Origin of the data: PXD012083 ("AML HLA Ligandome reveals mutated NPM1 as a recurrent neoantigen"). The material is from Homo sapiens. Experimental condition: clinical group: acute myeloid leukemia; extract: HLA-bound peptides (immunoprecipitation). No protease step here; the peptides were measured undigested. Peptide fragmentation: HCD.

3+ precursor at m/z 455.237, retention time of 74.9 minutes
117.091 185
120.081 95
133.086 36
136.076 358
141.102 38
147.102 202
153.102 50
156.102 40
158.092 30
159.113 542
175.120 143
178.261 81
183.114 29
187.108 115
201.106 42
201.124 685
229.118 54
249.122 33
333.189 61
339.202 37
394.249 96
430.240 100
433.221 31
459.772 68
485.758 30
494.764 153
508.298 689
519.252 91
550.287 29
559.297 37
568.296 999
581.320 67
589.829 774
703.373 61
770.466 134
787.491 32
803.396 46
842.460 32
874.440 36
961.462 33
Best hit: DIFERIAGEASR (prob. 0.99)
Calculated mass: 1362.6892 Da; Share of listed intensity explained: 40%; Bond coverage: 7 of 11; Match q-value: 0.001; Neutral mass: 1362.689 Da
Fragment annotation: {"y10++": 568.296, "a2": 201.124, "y9++": 494.764, "y1": 175.120, "y8++": 430.240, "imm(F)": 120.081, "y5": 519.252, "y3": 333.189, "y7": 703.373, "b2": 229.118, "y10-H2O++": 559.297, "int(FER)": 433.221, "y1-NH3": 158.092, "y9-H2O++": 485.758}